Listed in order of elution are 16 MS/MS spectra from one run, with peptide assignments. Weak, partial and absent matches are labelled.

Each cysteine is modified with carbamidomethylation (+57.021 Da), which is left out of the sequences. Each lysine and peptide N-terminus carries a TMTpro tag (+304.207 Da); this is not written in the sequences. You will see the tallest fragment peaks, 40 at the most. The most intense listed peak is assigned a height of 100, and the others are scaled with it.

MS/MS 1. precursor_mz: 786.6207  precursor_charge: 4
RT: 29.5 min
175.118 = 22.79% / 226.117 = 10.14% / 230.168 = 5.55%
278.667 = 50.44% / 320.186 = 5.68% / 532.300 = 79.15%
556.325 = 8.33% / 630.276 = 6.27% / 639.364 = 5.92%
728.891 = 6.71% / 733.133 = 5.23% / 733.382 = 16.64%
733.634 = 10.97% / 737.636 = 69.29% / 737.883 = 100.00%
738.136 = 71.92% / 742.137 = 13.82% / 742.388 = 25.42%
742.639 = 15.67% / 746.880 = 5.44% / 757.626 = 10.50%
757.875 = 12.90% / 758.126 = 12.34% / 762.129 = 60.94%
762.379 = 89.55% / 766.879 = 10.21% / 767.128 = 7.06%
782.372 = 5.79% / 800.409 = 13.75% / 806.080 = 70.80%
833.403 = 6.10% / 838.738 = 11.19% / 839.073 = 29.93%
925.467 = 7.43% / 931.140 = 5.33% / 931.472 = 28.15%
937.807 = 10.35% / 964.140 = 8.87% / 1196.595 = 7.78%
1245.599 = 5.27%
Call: SGT(ph)PPRQGSITSPQANEQSVT(ph)PQRR - weak, 60% or S(ph)GTPPRQGSITSPQANEQSVT(ph)PQRR - very weak, 25%
Same sequence; the site is what is uncertain.
Fragment annotation (first sequence): 175.118 [y1], 278.667 [y4++], 320.186 [y5-H3PO4++], 532.300 [b3-H3PO4], 556.325 [y4], 630.276 [b3], 639.364 [y5-H3PO4], 746.880 [y13-H3PO4++], 762.129 [parent-H3PO4++++], 762.379 [parent-H3PO4++++ 13C], 782.372 [parent-NH3++++], 838.738 [y22+++], 839.073 [y22+++ 13C], 1196.595 [y10-H3PO4], 1245.599 [b21-H3PO4++]

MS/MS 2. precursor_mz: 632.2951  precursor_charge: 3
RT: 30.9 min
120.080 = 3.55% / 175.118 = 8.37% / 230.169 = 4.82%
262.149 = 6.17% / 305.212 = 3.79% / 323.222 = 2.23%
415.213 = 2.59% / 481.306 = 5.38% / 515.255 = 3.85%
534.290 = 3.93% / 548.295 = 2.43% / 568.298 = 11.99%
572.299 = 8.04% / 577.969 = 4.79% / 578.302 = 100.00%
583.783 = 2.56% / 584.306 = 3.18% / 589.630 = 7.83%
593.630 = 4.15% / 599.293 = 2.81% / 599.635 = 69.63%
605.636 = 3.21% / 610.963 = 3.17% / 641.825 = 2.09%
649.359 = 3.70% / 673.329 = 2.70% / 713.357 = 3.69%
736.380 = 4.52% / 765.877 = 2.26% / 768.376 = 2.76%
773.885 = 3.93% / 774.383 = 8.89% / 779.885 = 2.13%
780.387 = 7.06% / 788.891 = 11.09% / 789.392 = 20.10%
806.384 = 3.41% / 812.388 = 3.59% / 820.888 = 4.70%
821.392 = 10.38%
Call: M(ox)FGGPGTASRPSS(ph)SR - weak, 55% or M(ox)FGGPGTASRPS(ph)SSR - very weak, 20% or M(ox)FGGPGTAS(ph)RPSSSR - very weak, 10%
Same sequence; the site is what is uncertain.
Fragment annotation (first sequence): 120.080 [immonium F], 175.118 [y1], 262.149 [y2], 305.212 [tag ion], 415.213 [y8-H3PO4++], 515.255 [y5-H3PO4], 599.635 [parent-H3PO4+++], 610.963 [parent-CH4SO+++], 641.825 [b10++], 649.359 [b4-CH4SO], 673.329 [y14-H3PO4++], 713.357 [b4], 768.376 [b13-H3PO4++]

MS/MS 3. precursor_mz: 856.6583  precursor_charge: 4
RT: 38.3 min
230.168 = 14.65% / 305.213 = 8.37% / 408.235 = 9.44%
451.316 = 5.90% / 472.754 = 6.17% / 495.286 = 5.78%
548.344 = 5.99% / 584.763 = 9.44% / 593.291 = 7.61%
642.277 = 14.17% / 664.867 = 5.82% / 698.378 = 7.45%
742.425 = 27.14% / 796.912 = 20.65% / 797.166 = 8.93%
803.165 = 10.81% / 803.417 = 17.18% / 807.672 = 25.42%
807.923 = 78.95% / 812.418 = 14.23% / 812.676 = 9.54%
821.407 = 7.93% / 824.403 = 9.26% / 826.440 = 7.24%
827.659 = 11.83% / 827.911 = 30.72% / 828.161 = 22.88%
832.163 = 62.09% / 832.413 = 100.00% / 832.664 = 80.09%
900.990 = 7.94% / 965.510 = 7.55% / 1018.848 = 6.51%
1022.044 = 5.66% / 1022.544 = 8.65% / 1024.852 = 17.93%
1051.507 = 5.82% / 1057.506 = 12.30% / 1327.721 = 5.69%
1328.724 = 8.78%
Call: SRPTS(ph)EGS(ph)DIESTEPQKQCSK - moderate, 75% or SRPT(ph)SEGS(ph)DIESTEPQKQCSK - very weak, 20%
Same sequence; the site is what is uncertain.
Fragment annotation (first sequence): 305.213 [tag ion], 408.235 [b5-H3PO4++], 451.316 [y1], 472.754 [b6-H3PO4++], 495.286 [y7+++], 548.344 [b2], 584.763 [b8-H3PO4++], 642.277 [b9-H3PO4++], 698.378 [y3], 742.425 [y7++], 826.440 [y4], 832.163 [parent-H3PO4++++], 832.413 [parent-H3PO4++++ 13C], 832.664 [parent-H3PO4++++ 13C2], 900.990 [y10++], 965.510 [y11++], 1022.044 [y12++], 1022.544 [y12++ 13C]

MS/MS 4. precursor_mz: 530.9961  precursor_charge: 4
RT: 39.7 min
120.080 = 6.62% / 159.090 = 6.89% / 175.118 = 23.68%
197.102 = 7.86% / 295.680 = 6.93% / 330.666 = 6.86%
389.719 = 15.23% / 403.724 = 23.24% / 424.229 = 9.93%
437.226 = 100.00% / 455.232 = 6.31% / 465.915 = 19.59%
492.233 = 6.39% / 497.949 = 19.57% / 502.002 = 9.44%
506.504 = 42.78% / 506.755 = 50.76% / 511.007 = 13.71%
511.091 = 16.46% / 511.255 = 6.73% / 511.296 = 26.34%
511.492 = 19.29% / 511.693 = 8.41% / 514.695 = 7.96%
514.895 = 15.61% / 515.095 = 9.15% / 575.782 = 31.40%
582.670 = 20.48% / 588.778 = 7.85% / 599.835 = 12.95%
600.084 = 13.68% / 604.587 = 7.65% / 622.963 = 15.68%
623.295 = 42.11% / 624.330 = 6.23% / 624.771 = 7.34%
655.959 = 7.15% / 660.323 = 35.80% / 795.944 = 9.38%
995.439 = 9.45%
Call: TRTDS(ph)TSDGRPAWMR - strong, 85%
Monoisotopic mass: 2119.9795 Da
Precursor error: -11.4 ppm
Fragment annotation: 159.090 [immonium W], 175.118 [y1], 330.666 [y5++], 389.719 [b4++], 424.229 [b5-H3PO4++], 437.226 [y7++], 492.233 [y3], 506.504 [parent-H3PO4++++], 506.755 [parent-H3PO4++++ 13C], 575.782 [b8-H3PO4++], 588.778 [y10++], 624.771 [b8++], 660.323 [y5]

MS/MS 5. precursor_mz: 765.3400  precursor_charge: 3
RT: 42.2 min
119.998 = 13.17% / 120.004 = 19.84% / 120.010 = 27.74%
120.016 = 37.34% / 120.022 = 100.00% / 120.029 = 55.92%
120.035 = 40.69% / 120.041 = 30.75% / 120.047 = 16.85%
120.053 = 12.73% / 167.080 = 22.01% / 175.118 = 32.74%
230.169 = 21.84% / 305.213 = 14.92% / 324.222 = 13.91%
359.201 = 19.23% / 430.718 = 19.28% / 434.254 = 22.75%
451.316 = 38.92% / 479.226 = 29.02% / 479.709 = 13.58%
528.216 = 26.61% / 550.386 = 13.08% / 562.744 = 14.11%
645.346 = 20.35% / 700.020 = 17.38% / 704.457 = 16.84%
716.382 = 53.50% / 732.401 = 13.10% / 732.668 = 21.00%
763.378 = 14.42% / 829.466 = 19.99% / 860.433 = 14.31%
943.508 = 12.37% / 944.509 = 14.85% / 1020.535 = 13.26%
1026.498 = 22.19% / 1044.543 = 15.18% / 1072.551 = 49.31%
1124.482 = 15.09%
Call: EGPGALGGEPS(ph)PPTHS(ph)PSR - strong, 90% or EGPGALGGEPS(ph)PPT(ph)HSPSR - very weak, 5%
Same sequence; the site is what is uncertain.
Monoisotopic mass: 2293.0102 Da
Precursor error: -5.2 ppm
Fragment annotation (first sequence): 175.118 [y1], 305.213 [tag ion], 359.201 [y3], 430.718 [y8-H3PO4++], 434.254 [b1], 479.709 [y8++], 562.744 [y10-H3PO4++], 645.346 [b4], 716.382 [b5], 763.378 [y7-H3PO4], 829.466 [b6], 860.433 [y8-H3PO4], 943.508 [b8], 1072.551 [b9], 1124.482 [y10-H3PO4]

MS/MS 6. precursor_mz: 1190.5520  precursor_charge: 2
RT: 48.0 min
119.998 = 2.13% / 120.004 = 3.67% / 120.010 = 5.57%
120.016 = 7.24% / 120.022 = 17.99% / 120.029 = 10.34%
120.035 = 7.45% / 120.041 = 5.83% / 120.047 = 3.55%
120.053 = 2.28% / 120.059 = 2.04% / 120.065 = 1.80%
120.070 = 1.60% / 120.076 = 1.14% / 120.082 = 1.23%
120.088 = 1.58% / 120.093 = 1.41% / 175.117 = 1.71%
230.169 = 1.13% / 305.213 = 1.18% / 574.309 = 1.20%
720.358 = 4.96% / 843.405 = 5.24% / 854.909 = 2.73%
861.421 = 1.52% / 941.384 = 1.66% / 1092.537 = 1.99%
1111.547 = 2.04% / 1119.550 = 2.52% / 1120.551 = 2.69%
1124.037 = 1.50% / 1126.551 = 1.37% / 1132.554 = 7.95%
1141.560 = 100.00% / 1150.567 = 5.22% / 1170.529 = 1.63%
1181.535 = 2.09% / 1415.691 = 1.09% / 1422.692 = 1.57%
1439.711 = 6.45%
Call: AES(ph)GPDLRYEVTSGGGGTSR - weak, 60%
Fragment annotation: 175.117 [y1], 305.213 [tag ion], 574.309 [b3-H3PO4], 720.358 [y14++], 843.405 [b6-H3PO4], 854.909 [y17++], 941.384 [b6], 1141.560 [parent-H3PO4++], 1170.529 [y12], 1181.535 [parent-H2O++], 1422.692 [y14-NH3], 1439.711 [y14]

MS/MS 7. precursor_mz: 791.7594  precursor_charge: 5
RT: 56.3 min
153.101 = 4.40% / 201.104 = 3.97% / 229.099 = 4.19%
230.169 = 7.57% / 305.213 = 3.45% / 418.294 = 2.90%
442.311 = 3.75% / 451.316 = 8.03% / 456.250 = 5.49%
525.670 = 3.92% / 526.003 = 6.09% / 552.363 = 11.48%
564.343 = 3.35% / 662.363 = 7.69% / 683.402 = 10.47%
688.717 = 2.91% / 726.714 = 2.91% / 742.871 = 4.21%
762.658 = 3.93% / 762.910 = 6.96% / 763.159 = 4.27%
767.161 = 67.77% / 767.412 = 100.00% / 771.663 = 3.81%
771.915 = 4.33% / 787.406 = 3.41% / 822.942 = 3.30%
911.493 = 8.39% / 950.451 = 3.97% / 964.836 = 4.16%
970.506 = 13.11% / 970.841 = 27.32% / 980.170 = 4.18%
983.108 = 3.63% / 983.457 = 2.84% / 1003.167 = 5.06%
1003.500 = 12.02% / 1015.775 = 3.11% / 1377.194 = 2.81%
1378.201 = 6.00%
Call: RTEEKYGGDSDHPS(ph)DGETS(ph)VQPMMTK - very weak, 15% or RTEEKYGGDS(ph)DHPSDGETS(ph)VQPMMTK - very weak, 10% or RTEEKYGGDS(ph)DHPS(ph)DGETSVQPMMTK - very weak, 10% or RTEEKYGGDSDHPSDGET(ph)S(ph)VQPMMTK - very weak, 5%
Same sequence; the site is what is uncertain.
Fragment annotation (first sequence): 305.213 [tag ion], 451.316 [y1], 456.250 [y5++], 552.363 [y2], 683.402 [y3], 822.942 [b9++], 911.493 [y5]

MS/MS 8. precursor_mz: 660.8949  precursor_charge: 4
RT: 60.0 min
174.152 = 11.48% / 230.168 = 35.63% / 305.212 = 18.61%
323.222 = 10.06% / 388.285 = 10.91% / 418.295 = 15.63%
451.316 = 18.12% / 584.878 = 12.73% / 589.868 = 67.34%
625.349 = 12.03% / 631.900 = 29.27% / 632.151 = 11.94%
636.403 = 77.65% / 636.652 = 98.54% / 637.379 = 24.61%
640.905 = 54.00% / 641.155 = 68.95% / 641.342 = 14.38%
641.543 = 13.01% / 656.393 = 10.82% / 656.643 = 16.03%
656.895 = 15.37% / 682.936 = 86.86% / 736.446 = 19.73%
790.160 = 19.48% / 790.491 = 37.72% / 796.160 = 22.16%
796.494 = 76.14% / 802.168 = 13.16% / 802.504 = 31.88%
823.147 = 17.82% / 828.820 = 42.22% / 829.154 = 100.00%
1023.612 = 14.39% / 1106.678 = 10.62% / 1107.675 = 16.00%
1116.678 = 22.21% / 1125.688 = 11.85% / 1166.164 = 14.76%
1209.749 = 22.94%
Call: LATKSS(ph)PVKVGEK - moderate, 80% or LATKS(ph)SPVKVGEK - very weak, 15% or LAT(ph)KSSPVKVGEK - very weak, 5%
Same sequence; the site is what is uncertain.
Fragment annotation (first sequence): 305.212 [tag ion], 418.295 [b1], 451.316 [y1], 584.878 [y5++], 589.868 [b6-H3PO4++], 636.403 [parent-H3PO4++++], 636.652 [parent-H3PO4++++ 13C], 637.379 [y3], 656.393 [parent-H2O++++], 656.643 [parent-NH3++++], 656.895 [parent-NH3++++ 13C], 682.936 [y7++], 736.446 [y4]

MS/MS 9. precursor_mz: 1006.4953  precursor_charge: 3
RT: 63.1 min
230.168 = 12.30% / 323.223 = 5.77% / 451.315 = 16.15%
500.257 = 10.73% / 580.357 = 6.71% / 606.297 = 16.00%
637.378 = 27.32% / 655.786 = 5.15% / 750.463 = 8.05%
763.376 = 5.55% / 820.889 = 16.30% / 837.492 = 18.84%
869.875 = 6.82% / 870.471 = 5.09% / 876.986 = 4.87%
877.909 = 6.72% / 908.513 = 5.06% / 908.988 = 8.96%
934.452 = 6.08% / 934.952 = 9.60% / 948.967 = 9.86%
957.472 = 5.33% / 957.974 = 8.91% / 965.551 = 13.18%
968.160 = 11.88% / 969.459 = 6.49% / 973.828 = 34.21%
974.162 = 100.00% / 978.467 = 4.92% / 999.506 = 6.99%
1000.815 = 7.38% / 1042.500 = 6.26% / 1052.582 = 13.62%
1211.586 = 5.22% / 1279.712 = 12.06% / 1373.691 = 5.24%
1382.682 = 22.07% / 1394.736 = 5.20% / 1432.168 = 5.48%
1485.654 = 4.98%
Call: REGPGS(ph)EPDSQVDGGLSGASLGEK - very strong, 99%
Monoisotopic mass: 3016.4636 Da
Precursor error: +0.2 ppm
Fragment annotation: 451.315 [y1], 500.257 [b7-H3PO4++], 580.357 [y2], 606.297 [b9-H3PO4++], 637.378 [y3], 750.463 [y4], 763.376 [b12-H3PO4++], 820.889 [b13-H3PO4++], 837.492 [y5], 869.875 [b13++], 870.471 [b6-H3PO4], 877.909 [b15-H3PO4++], 934.452 [b16-H3PO4++], 934.952 [b16-H3PO4++ 13C], 965.551 [y7], 973.828 [parent-H3PO4+++], 974.162 [parent-H3PO4+++ 13C], 999.506 [b7-H3PO4], 1000.815 [parent-NH3+++], 1052.582 [y8], 1211.586 [b9-H3PO4], 1279.712 [y11], 1394.736 [y12]

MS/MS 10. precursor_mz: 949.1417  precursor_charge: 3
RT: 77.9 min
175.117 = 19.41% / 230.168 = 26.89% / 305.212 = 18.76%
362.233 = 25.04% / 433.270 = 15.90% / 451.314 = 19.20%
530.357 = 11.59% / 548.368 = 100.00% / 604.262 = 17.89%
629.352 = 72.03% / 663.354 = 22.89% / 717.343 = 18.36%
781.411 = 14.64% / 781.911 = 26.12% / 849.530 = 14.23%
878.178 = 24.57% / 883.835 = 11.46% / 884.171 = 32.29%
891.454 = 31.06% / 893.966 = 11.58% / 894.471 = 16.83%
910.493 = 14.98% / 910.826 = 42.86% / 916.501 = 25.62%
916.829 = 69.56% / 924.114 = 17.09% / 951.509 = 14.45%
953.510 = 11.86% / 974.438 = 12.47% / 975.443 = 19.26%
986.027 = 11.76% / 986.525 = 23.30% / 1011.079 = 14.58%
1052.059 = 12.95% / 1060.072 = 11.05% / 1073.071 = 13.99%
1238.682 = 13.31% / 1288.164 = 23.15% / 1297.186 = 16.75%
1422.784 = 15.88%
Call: GPST(ph)PKS(ph)PGASNFSTLPK - moderate, 70% or GPS(ph)TPKS(ph)PGASNFSTLPK - very weak, 15%
Same sequence; the site is what is uncertain.
Fragment annotation (first sequence): 305.212 [tag ion], 362.233 [b1], 451.314 [y1], 530.357 [y2-H2O], 548.368 [y2], 629.352 [b4-H3PO4], 663.354 [b7-H3PO4++], 849.530 [y5], 916.501 [parent-H3PO4+++], 916.829 [parent-H3PO4+++ 13C], 1011.079 [y14-H3PO4++], 1060.072 [y14++], 1238.682 [b6-H2O], 1422.784 [y11]

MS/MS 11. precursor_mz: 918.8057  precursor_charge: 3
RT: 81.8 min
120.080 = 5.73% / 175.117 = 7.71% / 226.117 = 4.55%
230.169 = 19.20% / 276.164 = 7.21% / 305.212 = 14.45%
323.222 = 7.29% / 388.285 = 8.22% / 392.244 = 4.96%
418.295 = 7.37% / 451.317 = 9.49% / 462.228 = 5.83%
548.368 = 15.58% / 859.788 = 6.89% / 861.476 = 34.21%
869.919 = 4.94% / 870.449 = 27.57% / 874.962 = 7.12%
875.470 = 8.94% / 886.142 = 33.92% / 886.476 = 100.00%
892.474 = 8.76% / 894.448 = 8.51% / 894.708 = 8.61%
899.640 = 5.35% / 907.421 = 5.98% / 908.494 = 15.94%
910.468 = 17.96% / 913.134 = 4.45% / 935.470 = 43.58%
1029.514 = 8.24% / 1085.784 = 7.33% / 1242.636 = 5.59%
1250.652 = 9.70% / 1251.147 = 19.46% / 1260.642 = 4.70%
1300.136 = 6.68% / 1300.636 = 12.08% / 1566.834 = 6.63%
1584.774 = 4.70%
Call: SEWLDPSQKS(ph)PLHVGETR - moderate, 75% or SEWLDPS(ph)QKSPLHVGETR - very weak, 10%
Same sequence; the site is what is uncertain.
Fragment annotation (first sequence): 175.117 [y1], 276.164 [y2], 305.212 [tag ion], 392.244 [b1], 462.228 [y4], 861.476 [y13-H3PO4++], 874.962 [b10-H3PO4++], 875.470 [b10-H3PO4++ 13C], 886.142 [parent-H3PO4+++], 886.476 [parent-H3PO4+++ 13C], 908.494 [y8], 910.468 [y13++], 913.134 [parent-NH3+++], 935.470 [b5]

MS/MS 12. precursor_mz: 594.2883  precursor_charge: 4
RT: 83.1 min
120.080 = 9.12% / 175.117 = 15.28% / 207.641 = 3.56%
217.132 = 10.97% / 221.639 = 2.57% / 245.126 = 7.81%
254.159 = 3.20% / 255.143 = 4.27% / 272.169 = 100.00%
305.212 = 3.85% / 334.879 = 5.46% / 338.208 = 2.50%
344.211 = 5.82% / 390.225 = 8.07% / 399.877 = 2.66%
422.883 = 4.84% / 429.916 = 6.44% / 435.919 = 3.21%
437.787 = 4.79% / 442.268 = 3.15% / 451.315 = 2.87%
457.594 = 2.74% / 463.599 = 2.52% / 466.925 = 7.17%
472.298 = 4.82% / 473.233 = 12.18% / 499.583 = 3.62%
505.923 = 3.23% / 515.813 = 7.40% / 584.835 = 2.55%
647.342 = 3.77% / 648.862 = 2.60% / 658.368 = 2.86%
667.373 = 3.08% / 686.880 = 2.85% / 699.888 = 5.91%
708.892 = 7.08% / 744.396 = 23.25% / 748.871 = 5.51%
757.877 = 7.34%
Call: HKS(ph)SSSFT(ph)PFIDPR - weak, 45% or HKS(ph)SSS(ph)FTPFIDPR - very weak, 20% or HKS(ph)SS(ph)SFTPFIDPR - very weak, 15% or HKSS(ph)SSFT(ph)PFIDPR - very weak, 5%
Same sequence; the site is what is uncertain.
Fragment annotation (first sequence): 120.080 [immonium F], 175.117 [y1], 217.132 [PF-CO internal], 221.639 [b1++], 245.126 [PF internal], 254.159 [y2-H2O], 255.143 [y2-NH3], 272.169 [y2], 305.212 [tag ion], 437.787 [b2++], 442.268 [b1], 472.298 [b3-H3PO4++], 473.233 [PFID internal], 515.813 [b4-H3PO4++], 647.342 [y5], 744.396 [y6]

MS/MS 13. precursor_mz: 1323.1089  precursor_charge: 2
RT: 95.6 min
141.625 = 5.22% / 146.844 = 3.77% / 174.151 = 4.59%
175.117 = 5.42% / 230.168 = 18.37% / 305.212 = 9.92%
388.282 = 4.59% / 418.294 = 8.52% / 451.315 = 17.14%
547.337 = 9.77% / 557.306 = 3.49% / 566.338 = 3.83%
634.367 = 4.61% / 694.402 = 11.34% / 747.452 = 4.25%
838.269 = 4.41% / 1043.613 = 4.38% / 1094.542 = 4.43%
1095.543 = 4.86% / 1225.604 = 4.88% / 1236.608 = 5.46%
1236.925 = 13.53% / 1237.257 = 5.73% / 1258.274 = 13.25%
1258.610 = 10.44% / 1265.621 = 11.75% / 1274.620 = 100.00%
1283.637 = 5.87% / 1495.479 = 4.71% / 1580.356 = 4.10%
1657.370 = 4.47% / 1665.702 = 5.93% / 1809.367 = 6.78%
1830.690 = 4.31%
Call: LESLYSDEEDES(ph)AVGADK - weak, 45% or LESLYS(ph)DEEDESAVGADK - weak, 40%
Same sequence; the site is what is uncertain.
Fragment annotation (first sequence): 305.212 [tag ion], 418.294 [b1], 451.315 [y1], 547.337 [b2], 566.338 [y2], 634.367 [b3], 694.402 [y4], 747.452 [b4]

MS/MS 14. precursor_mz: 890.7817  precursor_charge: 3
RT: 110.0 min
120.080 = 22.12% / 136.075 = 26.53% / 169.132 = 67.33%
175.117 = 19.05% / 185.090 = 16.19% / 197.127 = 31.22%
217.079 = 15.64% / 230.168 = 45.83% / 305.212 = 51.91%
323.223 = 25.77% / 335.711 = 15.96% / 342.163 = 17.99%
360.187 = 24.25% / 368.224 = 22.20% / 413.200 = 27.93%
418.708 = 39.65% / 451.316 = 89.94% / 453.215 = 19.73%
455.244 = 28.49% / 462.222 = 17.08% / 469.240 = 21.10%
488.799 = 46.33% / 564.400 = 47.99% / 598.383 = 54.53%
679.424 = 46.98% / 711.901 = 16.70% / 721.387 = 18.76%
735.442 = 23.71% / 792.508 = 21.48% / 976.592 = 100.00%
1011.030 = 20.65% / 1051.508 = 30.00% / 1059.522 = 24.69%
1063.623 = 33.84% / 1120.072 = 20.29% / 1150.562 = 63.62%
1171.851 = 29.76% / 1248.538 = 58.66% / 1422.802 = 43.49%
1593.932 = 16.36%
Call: S(ph)LSM(ox)DSQVPVYSPSIDLK - weak, 45% or SLS(ph)M(ox)DSQVPVYSPSIDLK - weak, 40% or SLSM(ox)DS(ph)QVPVYSPSIDLK - very weak, 15%
Same sequence; the site is what is uncertain.
Fragment annotation (first sequence): 136.075 [immonium Y], 169.132 [VP-CO internal], 185.090 [SP internal], 197.127 [VP internal], 305.212 [tag ion], 360.187 [PVY internal], 413.200 [PSID internal], 451.316 [y1], 488.799 [y6++], 564.400 [y2], 679.424 [y3], 711.901 [y10++], 721.387 [b4-H3PO4], 792.508 [y4], 976.592 [y6], 1063.623 [y7], 1150.562 [b8-H3PO4], 1248.538 [b8], 1422.802 [y10]

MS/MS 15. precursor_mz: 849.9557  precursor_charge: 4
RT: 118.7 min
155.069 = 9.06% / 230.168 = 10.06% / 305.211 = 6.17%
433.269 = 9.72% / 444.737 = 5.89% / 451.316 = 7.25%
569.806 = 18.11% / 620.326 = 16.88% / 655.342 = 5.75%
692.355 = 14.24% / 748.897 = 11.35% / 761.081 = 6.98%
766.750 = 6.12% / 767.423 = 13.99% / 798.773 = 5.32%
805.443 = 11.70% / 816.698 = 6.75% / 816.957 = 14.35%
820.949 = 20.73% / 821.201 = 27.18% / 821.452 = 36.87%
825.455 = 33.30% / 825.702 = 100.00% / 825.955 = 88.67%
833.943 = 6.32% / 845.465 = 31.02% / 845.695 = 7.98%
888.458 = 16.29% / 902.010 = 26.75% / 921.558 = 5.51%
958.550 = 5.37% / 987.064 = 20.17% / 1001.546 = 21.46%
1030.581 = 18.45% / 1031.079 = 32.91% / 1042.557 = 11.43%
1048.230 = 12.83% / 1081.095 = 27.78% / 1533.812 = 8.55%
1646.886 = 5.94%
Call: QVS(ph)ASELHTSGILGPETLRDLAQGTK - moderate, 65% or QVSAS(ph)ELHTSGILGPETLRDLAQGTK - very weak, 25%
Same sequence; the site is what is uncertain.
Fragment annotation (first sequence): 305.211 [tag ion], 433.269 [b1], 451.316 [y1], 569.806 [b8-H3PO4++], 620.326 [b9-H3PO4++], 692.355 [b11-H3PO4++], 748.897 [b12-H3PO4++], 766.750 [y19+++], 805.443 [b13-H3PO4++], 816.957 [y12++], 825.455 [parent-H3PO4++++], 825.702 [parent-H3PO4++++ 13C], 825.955 [parent-H3PO4++++ 13C2], 833.943 [b14-H3PO4++], 845.465 [y13++], 845.695 [parent-NH3++++], 888.458 [b6-H3PO4], 902.010 [y14++], 921.558 [y6], 958.550 [y15++], 987.064 [y16++], 1001.546 [b7-H3PO4], 1030.581 [y17++], 1031.079 [y17++ 13C], 1081.095 [y18++]

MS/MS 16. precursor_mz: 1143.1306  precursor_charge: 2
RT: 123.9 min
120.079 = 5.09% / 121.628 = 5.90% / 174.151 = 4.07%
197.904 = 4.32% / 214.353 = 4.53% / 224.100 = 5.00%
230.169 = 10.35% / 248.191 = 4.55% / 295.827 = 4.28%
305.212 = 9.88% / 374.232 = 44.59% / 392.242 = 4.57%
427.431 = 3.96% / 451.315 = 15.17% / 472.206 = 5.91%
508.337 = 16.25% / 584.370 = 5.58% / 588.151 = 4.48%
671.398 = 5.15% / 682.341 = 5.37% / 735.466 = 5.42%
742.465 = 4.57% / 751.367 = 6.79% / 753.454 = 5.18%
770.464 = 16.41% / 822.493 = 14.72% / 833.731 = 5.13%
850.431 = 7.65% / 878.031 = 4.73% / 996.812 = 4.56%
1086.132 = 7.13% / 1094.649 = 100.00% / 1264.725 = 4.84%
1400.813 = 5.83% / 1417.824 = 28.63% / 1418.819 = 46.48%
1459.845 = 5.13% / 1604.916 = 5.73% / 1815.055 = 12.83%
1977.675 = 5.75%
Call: S(ph)PISVPGGSALISNLGK - very strong, 99%
Monoisotopic mass: 2284.2689 Da
Precursor error: -9.7 ppm
Fragment annotation: 305.212 [tag ion], 451.315 [y1], 472.206 [b1], 508.337 [y2], 584.370 [b3-H3PO4], 671.398 [b4-H3PO4], 682.341 [b3], 735.466 [y4], 751.367 [b4-H2O], 770.464 [b5-H3PO4], 822.493 [y5], 850.431 [b5-H2O], 1400.813 [y12-NH3], 1417.824 [y12], 1418.819 [y12 13C]

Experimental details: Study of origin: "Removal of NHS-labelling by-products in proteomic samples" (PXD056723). Organisms in this study: Homo sapiens and Bos taurus. Experimental condition: strain: Expi293; material: cell line tryptic peptides; treatment: pooled quench conditions; extract: phosphopeptide enriched (Zr IMAC); pooled channels: Tris, hydroxylamine, methylamine quench. Protease: trypsin. Measured on Orbitrap Ascend (HCD).